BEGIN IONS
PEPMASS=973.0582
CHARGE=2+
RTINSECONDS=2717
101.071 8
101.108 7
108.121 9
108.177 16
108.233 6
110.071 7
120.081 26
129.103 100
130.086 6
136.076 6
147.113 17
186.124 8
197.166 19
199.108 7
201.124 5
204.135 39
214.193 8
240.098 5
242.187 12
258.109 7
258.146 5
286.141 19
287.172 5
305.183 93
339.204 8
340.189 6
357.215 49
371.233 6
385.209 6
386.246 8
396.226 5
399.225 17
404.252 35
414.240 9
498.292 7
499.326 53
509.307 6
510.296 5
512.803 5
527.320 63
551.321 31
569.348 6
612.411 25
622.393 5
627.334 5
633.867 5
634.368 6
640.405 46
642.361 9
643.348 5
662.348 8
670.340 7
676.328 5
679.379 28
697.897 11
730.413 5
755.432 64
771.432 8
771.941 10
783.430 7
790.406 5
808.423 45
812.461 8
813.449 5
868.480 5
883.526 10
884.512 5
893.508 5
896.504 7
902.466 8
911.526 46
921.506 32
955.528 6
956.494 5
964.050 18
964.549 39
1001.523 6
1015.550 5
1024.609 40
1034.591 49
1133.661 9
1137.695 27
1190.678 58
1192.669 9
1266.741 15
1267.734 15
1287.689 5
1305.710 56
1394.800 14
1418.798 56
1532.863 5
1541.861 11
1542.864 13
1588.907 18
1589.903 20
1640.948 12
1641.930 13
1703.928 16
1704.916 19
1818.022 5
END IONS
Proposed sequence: KIDGIIDGVLIEQFVTGK, 99%
PTMs: none | Formula: C89H149N21O27 | Precursor mass error: +4.5 ppm | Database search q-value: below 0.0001 | Observed mass: 1944.102 Da
Marked peaks: 101.071 (imm Q), 101.108 (a1), 120.081 (imm F), 129.103 (y1-H2O), 130.086 (y1-NH3), 147.113 (y1), 186.124 (y2-H2O), 201.124 (internal-VT), 204.135 (y2), 214.193 (a2), 240.098 (internal-EQ-H2O), 242.187 (b2), 258.109 (internal-EQ), 258.146 (internal-VTG), 286.141 (internal-IDG), 287.172 (y3-H2O), 305.183 (y3), 339.204 (b3-H2O), 340.189 (b3-NH3), 357.215 (b3), 385.209 (internal-IDGV), 386.246 (y4-H2O), 396.226 (b4-H2O), 399.225 (internal-IDGI), 404.252 (y4), 414.240 (b4), 499.326 (a5), 509.307 (b5-H2O), 510.296 (b5-NH3), 512.803 (b10 2+), 527.320 (b5), 551.321 (y5), 569.348 (b11 2+), 612.411 (a6), 622.393 (b6-H2O), 633.867 (b12 2+), 634.368 (b12 2+ isotope), 640.405 (b6), 662.348 (y6-NH3), 679.379 (y6), 697.897 (b13 2+), 755.432 (b7), 771.432 (b14 2+), 790.406 (y7-H2O), 808.423 (y7), 812.461 (b8), 883.526 (a9), 893.508 (b9-H2O), 911.526 (b9), 921.506 (y8), 964.050 (prec-H2O 2+), 964.549 (prec-NH3 2+), 1024.609 (b10), 1034.591 (y9), 1133.661 (y10), 1137.695 (b11), 1190.678 (y11), 1266.741 (b12), 1267.734 (b12 isotope), 1287.689 (y12-H2O), 1305.710 (y12), 1394.800 (b13), 1418.798 (y13), 1541.861 (b14), 1542.864 (b14 isotope), 1588.907 (y15), 1589.903 (y15 isotope), 1640.948 (b15), 1703.928 (y16)

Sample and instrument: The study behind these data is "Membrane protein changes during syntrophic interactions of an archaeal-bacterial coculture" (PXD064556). The study's record names Nitratidesulfovibrio vulgaris str. Hildenborough and Methanococcus maripaludis S2. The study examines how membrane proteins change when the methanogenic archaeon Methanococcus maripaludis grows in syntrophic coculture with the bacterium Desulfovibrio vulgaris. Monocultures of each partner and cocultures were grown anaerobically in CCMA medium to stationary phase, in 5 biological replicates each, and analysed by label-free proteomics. Sample conditions: treatment: monoculture; material: whole cells; medium: CCMA medium, anaerobic, 37 °C; time: stationary phase. The proteins were cleaved with trypsin. MS/MS on Orbitrap Exploris 480, fragmentation by HCD.